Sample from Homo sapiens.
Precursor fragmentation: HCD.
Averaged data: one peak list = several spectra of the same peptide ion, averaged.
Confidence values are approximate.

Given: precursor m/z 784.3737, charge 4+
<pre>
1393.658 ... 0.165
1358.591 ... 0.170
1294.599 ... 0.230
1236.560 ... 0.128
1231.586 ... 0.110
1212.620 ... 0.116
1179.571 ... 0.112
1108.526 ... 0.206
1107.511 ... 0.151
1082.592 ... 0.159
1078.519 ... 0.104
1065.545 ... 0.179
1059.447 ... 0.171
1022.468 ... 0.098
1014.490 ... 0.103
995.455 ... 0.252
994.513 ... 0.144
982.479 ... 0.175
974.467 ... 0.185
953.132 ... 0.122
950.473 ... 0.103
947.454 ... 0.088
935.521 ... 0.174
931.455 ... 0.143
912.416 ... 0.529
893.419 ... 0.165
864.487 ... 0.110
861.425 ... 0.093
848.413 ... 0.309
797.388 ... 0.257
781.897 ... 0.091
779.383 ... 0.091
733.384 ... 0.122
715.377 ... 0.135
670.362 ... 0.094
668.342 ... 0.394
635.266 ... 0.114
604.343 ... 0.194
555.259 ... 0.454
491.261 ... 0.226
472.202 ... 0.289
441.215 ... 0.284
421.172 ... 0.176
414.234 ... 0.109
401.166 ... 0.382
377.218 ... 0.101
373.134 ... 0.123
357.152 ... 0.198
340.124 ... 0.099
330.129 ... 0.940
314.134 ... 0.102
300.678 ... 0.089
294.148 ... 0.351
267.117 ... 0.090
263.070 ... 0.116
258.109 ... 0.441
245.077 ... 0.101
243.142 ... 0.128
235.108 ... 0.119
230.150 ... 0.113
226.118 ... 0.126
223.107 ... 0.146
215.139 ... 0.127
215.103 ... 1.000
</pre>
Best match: DVDAAYMNKVELEAKVDALM(+15.99)DEINFM(+15.99)K
Posterior probability: 99%
Formula: C135H216N32O47S3; Backbone bonds with an ion: 16 of 26; From protein: Keratin, type II cytoskeletal 5 (KRT5, P13647); Protein positions: 278-304
Ions assigned: b2 at 215.103; y2-64 at 230.150; internal AY at 235.108; internal NK at 243.142; internal DE at 245.077; internal DAA at 258.109; internal M(+15.99)D at 263.070; y2 at 294.148; b3 at 330.129; y3-64 at 377.218; b4 at 401.166; internal AKVD at 414.234; internal DAAY at 421.172; y3 at 441.215; b5 at 472.202; y4-64 at 491.261; y4 at 555.259; y5-64 at 604.343; b6 at 635.266; y5 at 668.342; y6-64 at 733.384; y6-18 at 779.383; y6 at 797.388; y7-64 at 848.413; y15-64(2+) at 861.425; y15(2+) at 893.419; y7 at 912.416; y17-64(2+) at 982.479; y8-64 at 995.455; y17(2+) at 1014.490; y8 at 1059.447; b10 at 1107.511; y9-64 at 1108.526; y10-64 at 1179.571; b11 at 1236.560; y11-64 at 1294.599; y11 at 1358.591; y12-64 at 1393.658